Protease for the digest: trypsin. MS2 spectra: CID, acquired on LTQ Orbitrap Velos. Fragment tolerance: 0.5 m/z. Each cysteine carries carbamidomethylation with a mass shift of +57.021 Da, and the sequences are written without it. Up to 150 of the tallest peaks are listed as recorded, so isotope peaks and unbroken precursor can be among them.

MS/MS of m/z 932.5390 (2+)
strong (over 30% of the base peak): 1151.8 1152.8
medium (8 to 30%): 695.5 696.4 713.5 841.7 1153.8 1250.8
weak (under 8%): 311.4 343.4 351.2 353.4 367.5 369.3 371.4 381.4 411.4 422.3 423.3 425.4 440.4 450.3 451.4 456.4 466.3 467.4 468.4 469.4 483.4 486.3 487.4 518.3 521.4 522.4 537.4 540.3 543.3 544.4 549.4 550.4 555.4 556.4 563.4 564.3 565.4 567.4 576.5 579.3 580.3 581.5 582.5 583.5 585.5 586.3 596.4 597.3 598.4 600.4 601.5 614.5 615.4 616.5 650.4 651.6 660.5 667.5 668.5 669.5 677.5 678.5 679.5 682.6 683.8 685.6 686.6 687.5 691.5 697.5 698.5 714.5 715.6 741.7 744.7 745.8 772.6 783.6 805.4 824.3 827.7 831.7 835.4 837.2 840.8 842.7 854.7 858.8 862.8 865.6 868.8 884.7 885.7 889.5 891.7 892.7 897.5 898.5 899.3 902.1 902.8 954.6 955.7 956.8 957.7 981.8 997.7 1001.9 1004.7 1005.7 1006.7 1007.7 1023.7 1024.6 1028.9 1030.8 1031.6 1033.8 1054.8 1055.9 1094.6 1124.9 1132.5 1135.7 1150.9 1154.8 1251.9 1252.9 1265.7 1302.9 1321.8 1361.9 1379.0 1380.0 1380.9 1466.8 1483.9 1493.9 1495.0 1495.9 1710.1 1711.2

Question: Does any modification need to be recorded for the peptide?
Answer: Yes. To be listed: a heavy SILAC label on K17.

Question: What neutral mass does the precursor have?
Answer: 1863.063 Da, the result of (m/z minus 1.00728) times 2.

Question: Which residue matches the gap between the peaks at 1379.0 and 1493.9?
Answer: gap=114.9; residue=aspartate (D); residue mass=115.0

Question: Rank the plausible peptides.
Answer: GTVLDQVPVNPSLYLIK(+8)
Est. probability: 0.99

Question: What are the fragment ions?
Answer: [(468.4, "b5-H2O"), (469.4, "b5-H2O M+1"), (614.5, "b6"), (615.4, "b6 M+1"), (695.5, "b7-H2O"), (713.5, "b7"), (714.5, "b7 M+1"), (841.7, "y7"), (842.7, "y7 M+1"), (955.7, "y8"), (956.8, "y8 M+1"), (1023.7, "b10"), (1024.6, "b10 M+1"), (1151.8, "y10"), (1152.8, "y10 M+1"), (1250.8, "y11"), (1251.9, "y11 M+1"), (1379.0, "y12"), (1380.0, "y12 M+1"), (1493.9, "y13"), (1495.0, "y13 M+1")]

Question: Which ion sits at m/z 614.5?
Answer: Ion: b6. m/z: 614.5. Corresponds to the first 6 residues (GTVLDQ), charge 1+.

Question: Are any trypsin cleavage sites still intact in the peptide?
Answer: No, none.

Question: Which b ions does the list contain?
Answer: b6, b7 and b10.